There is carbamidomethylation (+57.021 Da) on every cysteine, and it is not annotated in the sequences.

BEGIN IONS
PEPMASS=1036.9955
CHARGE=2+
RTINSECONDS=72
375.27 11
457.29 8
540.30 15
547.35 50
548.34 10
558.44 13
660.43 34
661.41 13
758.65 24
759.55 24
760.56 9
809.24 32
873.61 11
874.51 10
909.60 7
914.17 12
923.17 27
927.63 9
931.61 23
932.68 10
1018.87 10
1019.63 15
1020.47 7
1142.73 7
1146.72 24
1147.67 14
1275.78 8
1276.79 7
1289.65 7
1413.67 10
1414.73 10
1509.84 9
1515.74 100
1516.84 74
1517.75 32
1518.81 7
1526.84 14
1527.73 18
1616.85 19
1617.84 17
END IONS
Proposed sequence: VEVETPEE(+14.02)NTGDVIGDLSR
Confidence: tentative
Alternative assignments: VEVETPE(+14.02)ENTGDVIGDLSR (speculative)
These differ only in where the modification sits.
Peak annotations under the best match: y3 = 375.27; y5 = 547.35; y6 = 660.43; y7 = 759.55; y8 = 874.51; y9 = 931.61; y11 = 1146.72; y12 = 1289.65; y14 = 1515.74; y14²⁺ = 758.65; y15 = 1616.85; y15²⁺ = 809.24; y16²⁺ = 873.61; y17²⁺ = 923.17; b4 = 457.29; b5 = 558.44; b8 = 927.63; b10 = 1142.73; b13 = 1413.67; b14 = 1526.84; y17-H2O²⁺ = 914.17; b5-H2O = 540.30; b8-H2O = 909.60; b14-NH3 = 1509.84; y5 13C = 548.34; y6 13C = 661.41; y7 13C = 760.56; y9 13C = 932.68; y11 13C = 1147.67; b13 13C = 1414.73; y14 13C = 1516.84; y15 13C = 1617.84

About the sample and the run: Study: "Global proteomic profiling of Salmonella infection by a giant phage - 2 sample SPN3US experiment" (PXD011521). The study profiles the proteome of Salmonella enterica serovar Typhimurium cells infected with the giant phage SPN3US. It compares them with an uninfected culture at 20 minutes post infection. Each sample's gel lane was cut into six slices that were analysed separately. Proteolysis was carried out with trypsin. Measurements were performed with LTQ Orbitrap Velos as the instrument. Fragment tolerance: 0.5 m/z.